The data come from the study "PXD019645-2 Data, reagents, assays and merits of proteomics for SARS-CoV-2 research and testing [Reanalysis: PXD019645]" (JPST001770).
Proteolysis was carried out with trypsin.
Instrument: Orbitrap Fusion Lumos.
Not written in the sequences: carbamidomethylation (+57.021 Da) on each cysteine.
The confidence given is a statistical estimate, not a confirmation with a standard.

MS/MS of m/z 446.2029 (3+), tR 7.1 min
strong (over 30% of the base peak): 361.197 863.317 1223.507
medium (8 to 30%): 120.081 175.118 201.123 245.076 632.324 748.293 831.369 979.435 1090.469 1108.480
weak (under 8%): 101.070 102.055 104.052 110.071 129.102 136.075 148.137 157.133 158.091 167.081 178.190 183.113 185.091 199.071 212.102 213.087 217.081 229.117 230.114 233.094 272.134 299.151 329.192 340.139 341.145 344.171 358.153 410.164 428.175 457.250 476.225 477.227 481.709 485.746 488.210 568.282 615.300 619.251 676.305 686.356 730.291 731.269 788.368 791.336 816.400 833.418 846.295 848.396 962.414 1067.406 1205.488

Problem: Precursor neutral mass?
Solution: In daltons, 1335.587, from (m/z − 1.00728) × 3.

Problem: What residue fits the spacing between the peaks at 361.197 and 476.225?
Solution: A difference of 115.028 is observed; it matches aspartate (D), residue mass 115.027.

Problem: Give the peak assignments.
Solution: 175.12 is y1, 361.20 is y2, 476.23 is y3, 632.32 is y4, 848.40 is y6, 979.44 is y7, 1108.48 is y8, 1223.51 is y9, 229.12 is b2, 158.09 is y1-NH3, 344.17 is y2-NH3, 615.30 is y4-NH3, 831.37 is y6-NH3, 962.41 is y7-NH3, 481.71 is y7-NH3 2+, 1090.47 is y8-H2O, 1205.49 is y9-H2O, 201.12 is a2, 199.07 is int. TD-H2O, 217.08 is int. TD, 233.09 is int. MT, 245.08 is int. DE, 272.13 is int. DR, 488.21 is int. TDRD, 102.06 is immonium E, 104.05 is immonium M

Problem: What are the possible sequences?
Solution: LDEMTDRDWR (very high, 99%)

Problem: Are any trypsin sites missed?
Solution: 1 left uncut: after R7.

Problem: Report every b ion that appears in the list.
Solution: b2.

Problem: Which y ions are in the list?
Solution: y1, y2, y3, y4, y6, y7, y8 and y9.

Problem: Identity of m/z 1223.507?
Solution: For m/z 1223.507, the assignment is y9: the last 9 residues (DEMTDRDWR), charge 1+.